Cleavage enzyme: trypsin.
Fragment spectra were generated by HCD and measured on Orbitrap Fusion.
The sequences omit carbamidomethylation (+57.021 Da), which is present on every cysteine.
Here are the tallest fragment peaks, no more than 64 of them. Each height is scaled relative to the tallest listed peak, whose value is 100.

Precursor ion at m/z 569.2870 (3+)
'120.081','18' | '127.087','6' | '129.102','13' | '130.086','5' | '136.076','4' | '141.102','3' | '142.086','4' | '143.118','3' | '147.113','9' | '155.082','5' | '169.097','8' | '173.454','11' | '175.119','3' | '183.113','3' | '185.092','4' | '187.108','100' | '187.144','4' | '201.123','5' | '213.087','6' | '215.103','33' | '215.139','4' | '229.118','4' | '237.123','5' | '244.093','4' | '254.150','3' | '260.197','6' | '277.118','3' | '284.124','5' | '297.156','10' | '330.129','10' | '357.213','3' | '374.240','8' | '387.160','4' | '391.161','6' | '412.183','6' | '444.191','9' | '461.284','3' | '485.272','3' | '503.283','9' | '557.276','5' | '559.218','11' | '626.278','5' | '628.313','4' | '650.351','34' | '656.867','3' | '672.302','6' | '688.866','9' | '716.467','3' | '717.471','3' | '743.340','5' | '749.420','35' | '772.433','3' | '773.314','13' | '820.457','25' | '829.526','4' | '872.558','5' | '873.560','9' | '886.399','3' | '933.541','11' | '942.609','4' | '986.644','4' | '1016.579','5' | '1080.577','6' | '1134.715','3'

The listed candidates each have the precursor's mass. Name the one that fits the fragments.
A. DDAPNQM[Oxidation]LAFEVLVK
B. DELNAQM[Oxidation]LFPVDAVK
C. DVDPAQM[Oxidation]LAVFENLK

It's C: DVDPAQM[Oxidation]LAVFENLK.

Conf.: 99%
Peak labels: 120.08 [immonium F]; 129.10 [y1-18]; 130.09 [y1-17]; 141.10 [int. PA-28]; 147.11 [y1]; 169.10 [int. PA]; 185.09 [int. DP-28]; 187.11 [a2]; 213.09 [int. DP]; 215.10 [b2]; 244.09 [int. EN]; 260.20 [y2]; 277.12 [int. FE]; 284.12 [int. DPA]; 297.16 [int. PAQ]; 330.13 [b3]; 357.21 [y3-17]; 374.24 [y3]; 391.16 [int. FEN]; 412.18 [int. DPAQ]; 444.19 [int. PAQM[Oxidation]]; 485.27 [y4-18]; 503.28 [y4]; 557.28 [int. PAQM[Oxidation]L]; 626.28 [b6]; 628.31 [int. PAQM[Oxidation]LA]; 650.35 [y5]; 656.87 [y12-64^2+]; 688.87 [y12^2+]; 749.42 [y6]; 773.31 [b7]; 820.46 [y7]; 886.40 [b8]; 933.54 [y8]; 1016.58 [y9-64]; 1080.58 [y9]